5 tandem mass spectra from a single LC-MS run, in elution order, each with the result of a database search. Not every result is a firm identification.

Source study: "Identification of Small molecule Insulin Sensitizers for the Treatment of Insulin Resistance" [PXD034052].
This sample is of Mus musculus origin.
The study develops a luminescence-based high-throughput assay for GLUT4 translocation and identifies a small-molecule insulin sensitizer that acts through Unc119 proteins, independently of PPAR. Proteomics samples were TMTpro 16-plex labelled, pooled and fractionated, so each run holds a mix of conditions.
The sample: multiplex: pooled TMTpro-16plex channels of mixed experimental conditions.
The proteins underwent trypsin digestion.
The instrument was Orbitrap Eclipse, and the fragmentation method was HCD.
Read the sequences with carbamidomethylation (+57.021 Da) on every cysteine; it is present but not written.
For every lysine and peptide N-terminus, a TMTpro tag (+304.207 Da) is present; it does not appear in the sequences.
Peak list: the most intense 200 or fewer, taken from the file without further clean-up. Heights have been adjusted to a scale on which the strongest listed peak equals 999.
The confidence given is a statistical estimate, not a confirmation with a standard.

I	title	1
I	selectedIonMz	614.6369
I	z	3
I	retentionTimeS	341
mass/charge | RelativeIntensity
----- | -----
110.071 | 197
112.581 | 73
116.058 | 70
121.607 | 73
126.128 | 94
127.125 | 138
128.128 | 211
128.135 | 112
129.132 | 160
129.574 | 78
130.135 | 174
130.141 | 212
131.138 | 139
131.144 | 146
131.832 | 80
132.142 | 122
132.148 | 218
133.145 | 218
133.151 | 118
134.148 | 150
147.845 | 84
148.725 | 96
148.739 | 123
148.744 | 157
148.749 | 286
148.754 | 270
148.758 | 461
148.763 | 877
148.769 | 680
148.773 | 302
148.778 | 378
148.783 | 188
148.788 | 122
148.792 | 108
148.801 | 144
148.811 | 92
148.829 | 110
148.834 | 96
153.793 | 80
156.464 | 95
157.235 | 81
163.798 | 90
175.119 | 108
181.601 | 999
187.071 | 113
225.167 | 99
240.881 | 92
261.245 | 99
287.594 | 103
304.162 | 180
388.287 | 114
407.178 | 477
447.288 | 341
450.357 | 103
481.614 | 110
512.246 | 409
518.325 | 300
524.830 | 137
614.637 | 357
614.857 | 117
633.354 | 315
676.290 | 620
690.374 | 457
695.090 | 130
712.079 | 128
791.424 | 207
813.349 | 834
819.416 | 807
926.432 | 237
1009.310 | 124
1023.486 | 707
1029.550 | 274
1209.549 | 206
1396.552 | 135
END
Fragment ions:
175.119	y1+
304.162	y2+
676.290	y5+
813.349	y6+
407.178	y6++
926.432	y7+
1023.486	y8+
512.246	y8++
1209.549	y10+
447.288	b2+
518.325	b3+
633.354	b4+
690.374	b5+
819.416	b6+
1029.550	b8+
791.424	a6+
614.637	parent+++
187.071	internal AD
110.071	imm(H)
126.128	tag reporter
127.125	tag reporter
128.128	tag reporter
128.135	tag reporter
129.132	tag reporter
130.135	tag reporter
130.141	tag reporter
131.138	tag reporter
131.144	tag reporter
132.142	tag reporter
132.148	tag reporter
133.145	tag reporter
133.151	tag reporter
134.148	tag reporter
ID: AAADGEPLHNEEER (confidence 99%)
Molecular formula: C70[13C]7H121N21[15N]2O29 | Bonds covered: 10 of 13 | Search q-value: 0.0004 | Organism: Mus musculus

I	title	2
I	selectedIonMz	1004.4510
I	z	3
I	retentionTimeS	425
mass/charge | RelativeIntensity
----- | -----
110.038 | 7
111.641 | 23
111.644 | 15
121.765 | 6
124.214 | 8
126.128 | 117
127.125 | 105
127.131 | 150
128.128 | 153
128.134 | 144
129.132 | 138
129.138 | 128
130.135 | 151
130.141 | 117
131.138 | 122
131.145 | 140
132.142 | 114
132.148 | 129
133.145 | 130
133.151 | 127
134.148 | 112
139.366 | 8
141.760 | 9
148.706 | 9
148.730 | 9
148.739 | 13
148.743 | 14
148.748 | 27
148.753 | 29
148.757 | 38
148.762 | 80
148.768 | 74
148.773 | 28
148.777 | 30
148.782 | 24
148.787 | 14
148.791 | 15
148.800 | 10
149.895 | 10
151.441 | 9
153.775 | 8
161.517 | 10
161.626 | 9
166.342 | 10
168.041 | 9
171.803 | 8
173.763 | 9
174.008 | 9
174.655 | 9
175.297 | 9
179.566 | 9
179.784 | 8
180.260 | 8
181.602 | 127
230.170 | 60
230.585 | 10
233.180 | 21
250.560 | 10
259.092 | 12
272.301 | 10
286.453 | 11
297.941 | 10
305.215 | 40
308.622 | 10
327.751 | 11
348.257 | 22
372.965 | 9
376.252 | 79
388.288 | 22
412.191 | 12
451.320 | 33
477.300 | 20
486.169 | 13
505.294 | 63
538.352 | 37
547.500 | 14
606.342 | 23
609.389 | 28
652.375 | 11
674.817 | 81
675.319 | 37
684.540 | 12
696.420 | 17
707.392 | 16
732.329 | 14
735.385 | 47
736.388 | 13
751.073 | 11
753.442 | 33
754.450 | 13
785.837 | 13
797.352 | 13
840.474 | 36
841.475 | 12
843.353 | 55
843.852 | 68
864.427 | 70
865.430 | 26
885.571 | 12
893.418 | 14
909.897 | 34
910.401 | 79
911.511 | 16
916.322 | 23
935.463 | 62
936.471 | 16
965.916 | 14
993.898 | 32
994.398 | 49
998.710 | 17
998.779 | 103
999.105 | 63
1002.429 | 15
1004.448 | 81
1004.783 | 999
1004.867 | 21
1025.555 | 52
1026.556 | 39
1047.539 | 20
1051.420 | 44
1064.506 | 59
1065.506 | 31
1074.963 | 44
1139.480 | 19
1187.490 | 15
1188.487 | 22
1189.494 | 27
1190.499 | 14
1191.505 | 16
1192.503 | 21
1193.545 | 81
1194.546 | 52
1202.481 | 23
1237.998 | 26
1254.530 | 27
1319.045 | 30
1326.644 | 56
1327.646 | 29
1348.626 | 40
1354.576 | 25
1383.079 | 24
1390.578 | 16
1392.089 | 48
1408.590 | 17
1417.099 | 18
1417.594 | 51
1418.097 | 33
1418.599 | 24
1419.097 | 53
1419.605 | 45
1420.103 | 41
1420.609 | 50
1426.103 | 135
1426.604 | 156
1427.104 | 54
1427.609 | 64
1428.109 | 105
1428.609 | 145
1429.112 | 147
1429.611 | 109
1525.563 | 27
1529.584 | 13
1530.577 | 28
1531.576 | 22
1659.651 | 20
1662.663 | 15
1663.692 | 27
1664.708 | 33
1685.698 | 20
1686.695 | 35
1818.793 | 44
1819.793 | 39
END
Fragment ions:
451.320	y1+
538.352	y2+
609.389	y3+
696.420	y4+
753.442	y5+
840.474	y6+
911.511	y7+
1025.555	y8+
1348.626	y11+
674.817	y11++
732.329	y12++
1818.793	y15+
909.897	y15++
376.252	b1+
505.294	b2+
606.342	b3+
735.385	b4+
864.427	b5+
935.463	b6+
1064.506	b7+
1193.545	b8+
965.916	y16-NH3++
348.257	a1+
477.300	a2+
707.392	a4+
998.779	parent-NH3+++
1004.448	parent+++
305.215	whole tag
126.128	tag reporter
127.125	tag reporter
127.131	tag reporter
128.128	tag reporter
128.134	tag reporter
129.132	tag reporter
129.138	tag reporter
130.135	tag reporter
130.141	tag reporter
131.138	tag reporter
131.145	tag reporter
132.142	tag reporter
132.148	tag reporter
133.145	tag reporter
133.151	tag reporter
134.148	tag reporter
675.319	y11++ M+1
736.388	b4+ M+1
754.450	y5+ M+1
841.475	y6+ M+1
865.430	b5+ M+1
936.471	b6+ M+1
999.105	parent-NH3+++ M+1
1026.556	y8+ M+1
1065.506	b7+ M+1
1194.546	b8+ M+1
1819.793	y15+ M+1
ID: AETEEAEEPEEDGEDNASGSASK and a sodium ion in place of a proton (+21.982 Da), position not fixed by the fragments (confidence 90%)
Organism: Mus musculus

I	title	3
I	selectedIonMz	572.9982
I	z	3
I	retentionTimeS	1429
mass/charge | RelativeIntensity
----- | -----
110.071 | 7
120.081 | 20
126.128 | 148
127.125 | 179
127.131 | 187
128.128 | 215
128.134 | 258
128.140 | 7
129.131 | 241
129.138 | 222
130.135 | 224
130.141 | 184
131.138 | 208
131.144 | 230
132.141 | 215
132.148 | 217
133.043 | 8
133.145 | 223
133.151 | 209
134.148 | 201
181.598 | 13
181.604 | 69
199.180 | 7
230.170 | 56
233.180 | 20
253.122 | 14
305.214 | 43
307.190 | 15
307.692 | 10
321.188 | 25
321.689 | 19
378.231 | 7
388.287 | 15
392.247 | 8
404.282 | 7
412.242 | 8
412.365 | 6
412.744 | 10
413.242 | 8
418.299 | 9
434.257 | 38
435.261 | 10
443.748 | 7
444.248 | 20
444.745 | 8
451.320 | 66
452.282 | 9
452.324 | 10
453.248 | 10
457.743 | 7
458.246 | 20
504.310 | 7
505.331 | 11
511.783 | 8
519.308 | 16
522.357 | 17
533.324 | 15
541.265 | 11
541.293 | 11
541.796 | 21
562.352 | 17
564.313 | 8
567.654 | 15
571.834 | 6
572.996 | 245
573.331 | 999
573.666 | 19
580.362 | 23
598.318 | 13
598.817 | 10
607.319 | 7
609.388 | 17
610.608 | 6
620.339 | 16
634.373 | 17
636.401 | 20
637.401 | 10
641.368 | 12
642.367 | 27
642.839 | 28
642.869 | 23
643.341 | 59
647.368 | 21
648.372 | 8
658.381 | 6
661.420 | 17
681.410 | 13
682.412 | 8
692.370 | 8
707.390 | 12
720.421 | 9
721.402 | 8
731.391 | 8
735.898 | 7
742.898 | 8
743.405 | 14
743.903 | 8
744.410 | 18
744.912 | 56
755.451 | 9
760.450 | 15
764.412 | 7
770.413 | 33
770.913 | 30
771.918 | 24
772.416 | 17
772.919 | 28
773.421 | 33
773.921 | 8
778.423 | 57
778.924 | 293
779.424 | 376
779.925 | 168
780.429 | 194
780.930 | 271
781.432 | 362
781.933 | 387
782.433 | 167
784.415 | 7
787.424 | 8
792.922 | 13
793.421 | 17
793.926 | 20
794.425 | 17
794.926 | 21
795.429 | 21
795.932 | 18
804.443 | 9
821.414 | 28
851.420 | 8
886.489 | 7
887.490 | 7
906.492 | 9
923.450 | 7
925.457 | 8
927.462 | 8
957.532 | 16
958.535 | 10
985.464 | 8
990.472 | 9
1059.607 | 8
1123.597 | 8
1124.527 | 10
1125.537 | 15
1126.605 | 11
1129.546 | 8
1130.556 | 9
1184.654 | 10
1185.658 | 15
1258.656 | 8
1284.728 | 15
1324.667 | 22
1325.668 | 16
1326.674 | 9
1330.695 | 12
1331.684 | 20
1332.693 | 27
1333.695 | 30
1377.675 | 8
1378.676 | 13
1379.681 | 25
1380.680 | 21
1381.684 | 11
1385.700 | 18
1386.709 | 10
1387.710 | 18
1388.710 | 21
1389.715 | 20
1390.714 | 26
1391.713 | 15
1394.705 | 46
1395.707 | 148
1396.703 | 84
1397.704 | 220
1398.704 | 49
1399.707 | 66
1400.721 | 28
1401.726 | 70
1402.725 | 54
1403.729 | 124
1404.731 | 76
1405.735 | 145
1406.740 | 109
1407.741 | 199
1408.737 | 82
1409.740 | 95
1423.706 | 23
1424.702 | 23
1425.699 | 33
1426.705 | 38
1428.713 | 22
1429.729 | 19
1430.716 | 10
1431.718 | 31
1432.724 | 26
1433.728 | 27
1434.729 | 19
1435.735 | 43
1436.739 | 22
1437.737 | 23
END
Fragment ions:
451.320	y1+
522.357	y2+
636.401	y3+
787.424	y4+
886.489	y5+
443.748	y5++
957.532	y6+
1184.654	y8+
642.367	y9++
434.257	b1+
533.324	b2+
647.368	b3+
760.450	b4+
505.331	a2+
572.996	parent+++
305.214	whole tag
126.128	tag reporter
127.125	tag reporter
127.131	tag reporter
128.128	tag reporter
128.134	tag reporter
128.140	tag reporter
129.131	tag reporter
129.138	tag reporter
130.135	tag reporter
130.141	tag reporter
131.138	tag reporter
131.144	tag reporter
132.141	tag reporter
132.148	tag reporter
133.145	tag reporter
133.151	tag reporter
134.148	tag reporter
435.261	b1+ M+1
452.324	y1+ M+1
637.401	y3+ M+1
642.869	y9++ M+1
648.372	b3+ M+1
887.490	y5+ M+1
958.535	y6+ M+1
ID: EVNLAVENAK with a sodium ion in place of a proton (+21.982 Da) (unlocalised) (confidence 40%)

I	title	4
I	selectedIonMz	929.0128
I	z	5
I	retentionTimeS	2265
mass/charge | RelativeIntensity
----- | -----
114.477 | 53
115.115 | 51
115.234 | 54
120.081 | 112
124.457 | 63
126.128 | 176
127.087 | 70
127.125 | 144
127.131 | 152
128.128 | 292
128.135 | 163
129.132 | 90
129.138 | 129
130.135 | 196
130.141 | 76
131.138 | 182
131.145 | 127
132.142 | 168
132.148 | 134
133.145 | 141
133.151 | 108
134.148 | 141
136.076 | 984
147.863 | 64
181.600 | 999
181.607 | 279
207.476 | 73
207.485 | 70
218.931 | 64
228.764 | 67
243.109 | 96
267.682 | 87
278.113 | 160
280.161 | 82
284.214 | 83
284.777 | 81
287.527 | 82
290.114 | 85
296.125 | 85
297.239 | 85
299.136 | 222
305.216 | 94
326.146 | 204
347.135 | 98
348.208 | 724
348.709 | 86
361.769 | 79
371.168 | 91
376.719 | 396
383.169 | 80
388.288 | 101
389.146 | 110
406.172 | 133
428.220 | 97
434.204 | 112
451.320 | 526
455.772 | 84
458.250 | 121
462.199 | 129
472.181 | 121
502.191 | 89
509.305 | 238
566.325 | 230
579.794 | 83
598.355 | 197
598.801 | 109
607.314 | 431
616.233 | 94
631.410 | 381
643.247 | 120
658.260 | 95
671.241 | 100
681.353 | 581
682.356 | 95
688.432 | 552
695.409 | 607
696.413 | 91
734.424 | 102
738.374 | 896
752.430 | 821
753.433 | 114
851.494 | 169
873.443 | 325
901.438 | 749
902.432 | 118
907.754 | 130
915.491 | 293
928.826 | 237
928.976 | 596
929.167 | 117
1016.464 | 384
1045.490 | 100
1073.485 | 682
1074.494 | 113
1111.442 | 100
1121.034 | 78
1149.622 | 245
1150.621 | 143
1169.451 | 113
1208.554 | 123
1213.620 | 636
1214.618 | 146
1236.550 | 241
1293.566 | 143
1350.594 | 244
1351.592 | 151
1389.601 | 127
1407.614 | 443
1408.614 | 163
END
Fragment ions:
451.320	y1+
598.355	y2+
695.409	y3+
348.208	y3++
752.430	y4+
376.719	y4++
915.491	y5+
458.250	y5++
1213.620	y8+
607.314	y8++
509.305	b2+
566.325	b3+
681.353	b4+
738.374	b5+
901.438	b6+
1016.464	b7+
1073.485	b8+
1236.550	b9+
1293.566	b10+
1350.594	b11+
1407.614	b12+
631.410	y3-CH4SO+
688.432	y4-CH4SO+
734.424	y4-H2O+
851.494	y5-CH4SO+
1149.622	y8-CH4SO+
598.801	y8-NH3++
1389.601	b12-H2O+
873.443	a6+
1045.490	a8+
1208.554	a9+
243.109	internal NQ
278.113	internal NY
299.136	internal PSN
326.146	internal PGGN
371.168	internal NQQ
406.172	internal YNQ
462.199	internal PSNY
120.081	imm(F)
136.076	imm(Y)
305.216	whole tag
126.128	tag reporter
127.125	tag reporter
127.131	tag reporter
128.128	tag reporter
128.135	tag reporter
129.132	tag reporter
129.138	tag reporter
130.135	tag reporter
130.141	tag reporter
131.138	tag reporter
131.145	tag reporter
132.142	tag reporter
132.148	tag reporter
133.145	tag reporter
133.151	tag reporter
134.148	tag reporter
348.709	y3++ M+1
682.356	b4+ M+1
696.413	y3+ M+1
753.433	y4+ M+1
1074.494	b8+ M+1
1150.621	y8-CH4SO+ M+1
1214.618	y8+ M+1
1351.592	b11+ M+1
1408.614	b12+ M+1
ID: GFGDGYN(deam)GYGGGPGGNYGSGSYNDFGNYNQQPSNYGPM(ox)K isolated at M+1 (confidence 90%)
Molecular formula: C191[13C]14H281N49[15N]4O69S | Bonds covered: 17 of 38 | Organism: Mus musculus

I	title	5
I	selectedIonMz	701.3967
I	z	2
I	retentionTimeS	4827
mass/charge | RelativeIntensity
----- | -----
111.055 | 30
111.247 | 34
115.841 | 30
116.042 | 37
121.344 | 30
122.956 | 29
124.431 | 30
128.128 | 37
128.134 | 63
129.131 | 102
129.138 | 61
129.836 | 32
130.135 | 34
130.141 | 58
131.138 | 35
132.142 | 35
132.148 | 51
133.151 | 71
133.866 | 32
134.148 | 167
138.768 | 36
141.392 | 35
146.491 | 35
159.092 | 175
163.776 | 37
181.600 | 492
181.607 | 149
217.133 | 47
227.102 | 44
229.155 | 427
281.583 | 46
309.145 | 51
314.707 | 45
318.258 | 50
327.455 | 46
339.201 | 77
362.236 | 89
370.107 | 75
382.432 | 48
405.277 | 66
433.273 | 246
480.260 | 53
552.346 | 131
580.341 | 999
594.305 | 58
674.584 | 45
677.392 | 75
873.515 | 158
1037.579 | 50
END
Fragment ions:
229.155	y2+
362.236	b1+
433.273	b2+
580.341	b3+
677.392	b4+
873.515	b6+
405.277	a2+
552.346	a3+
480.260	internal PPVW
594.305	internal PPVWN
159.092	imm(W)
128.128	tag reporter
128.134	tag reporter
129.131	tag reporter
129.138	tag reporter
130.135	tag reporter
130.141	tag reporter
131.138	tag reporter
132.142	tag reporter
132.148	tag reporter
133.151	tag reporter
134.148	tag reporter
ID: GAFPPVWNPL (confidence 99%)
Molecular formula: C63[13C]7H101N13[15N]2O15 | Bonds covered: 6 of 9 | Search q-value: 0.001 | Organism: Mus musculus